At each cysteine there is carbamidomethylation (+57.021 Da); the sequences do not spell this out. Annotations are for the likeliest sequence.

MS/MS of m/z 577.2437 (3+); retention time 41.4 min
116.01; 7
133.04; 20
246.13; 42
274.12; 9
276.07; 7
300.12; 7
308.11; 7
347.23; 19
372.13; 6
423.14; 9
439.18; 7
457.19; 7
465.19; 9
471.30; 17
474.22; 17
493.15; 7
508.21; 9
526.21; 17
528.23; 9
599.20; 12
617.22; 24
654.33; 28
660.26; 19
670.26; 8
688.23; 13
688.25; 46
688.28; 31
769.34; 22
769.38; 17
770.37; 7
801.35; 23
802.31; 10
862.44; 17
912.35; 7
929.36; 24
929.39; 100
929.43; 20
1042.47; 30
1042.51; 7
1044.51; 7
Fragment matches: y7 (929.39); b6 (688.25); int. LC-CO (246.13); y8 (1042.47); y5 (654.33); b5 (617.22); b7 (801.35); y6 (769.34); imm(C(cam)) (133.04); a6 (660.26); y3 (347.23); b5-H2O (599.20); int. LC (274.12); y7++ (465.19); int. FC (308.11); b4 (457.19); y7-NH3 (912.35); b4-H2O (439.18)
First choice: HMSTCALCDFCSLK [near certain]
PTMs: only the fixed ones; Calculated mass: 1728.7092 Da; Precursor mass error: +0.0 ppm; Explained intensity: 61%; Bonds covered: 7 of 13; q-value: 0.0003; Residues whose order the peaks leave open: H1-T4, F10-C11, S12-K14

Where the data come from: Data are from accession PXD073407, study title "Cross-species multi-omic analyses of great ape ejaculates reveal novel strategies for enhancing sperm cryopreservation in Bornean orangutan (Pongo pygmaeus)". Species in the dataset: Pan troglodytes and Pongo pygmaeus. Sample details: material: sperm cells. Peptides were produced with trypsin as the protease. Recorded on Orbitrap Fusion.